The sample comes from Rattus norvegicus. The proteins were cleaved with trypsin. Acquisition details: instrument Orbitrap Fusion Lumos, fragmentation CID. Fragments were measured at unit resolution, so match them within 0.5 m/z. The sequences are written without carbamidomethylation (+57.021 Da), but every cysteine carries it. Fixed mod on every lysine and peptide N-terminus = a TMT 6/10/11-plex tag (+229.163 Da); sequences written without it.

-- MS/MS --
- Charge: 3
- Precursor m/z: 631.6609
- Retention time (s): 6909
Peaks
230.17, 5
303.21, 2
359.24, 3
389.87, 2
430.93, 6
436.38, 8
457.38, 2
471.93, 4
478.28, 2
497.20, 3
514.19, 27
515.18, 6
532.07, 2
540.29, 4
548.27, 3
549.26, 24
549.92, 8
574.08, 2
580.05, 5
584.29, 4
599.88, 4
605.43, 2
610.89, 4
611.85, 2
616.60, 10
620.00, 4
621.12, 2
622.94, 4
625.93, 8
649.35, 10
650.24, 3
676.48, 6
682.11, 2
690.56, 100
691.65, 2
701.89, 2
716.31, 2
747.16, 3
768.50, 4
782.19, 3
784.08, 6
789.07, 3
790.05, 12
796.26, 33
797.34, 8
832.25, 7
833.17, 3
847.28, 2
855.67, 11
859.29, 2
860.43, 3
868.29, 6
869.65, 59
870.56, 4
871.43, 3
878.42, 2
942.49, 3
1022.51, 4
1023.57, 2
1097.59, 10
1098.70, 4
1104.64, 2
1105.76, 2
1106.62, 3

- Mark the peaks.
  y4 at 514.19; y5^2+ at 436.38; y7 at 1097.59; y7^2+ at 549.26; y8^2+ at 622.94; b3 at 548.27; b4 at 649.35; b7 at 1022.51; b8^2+ at 690.56; b11^2+ at 869.65; b5 or b10^2+ at 796.26; parent-H2O^3+ at 625.93; y4 M+1 at 515.18; b4 M+1 at 650.24; b7 M+1 at 1023.57; y7 M+1 at 1098.70

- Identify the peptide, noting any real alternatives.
  TGCTFPEKPNFH
Match confidence: 0.99

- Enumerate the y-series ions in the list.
  y4, y5, y7 and y8.

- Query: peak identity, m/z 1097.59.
  Ion: y7. m/z: 1097.59. Corresponds to the last 7 residues (PEKPNFH), charge 1+.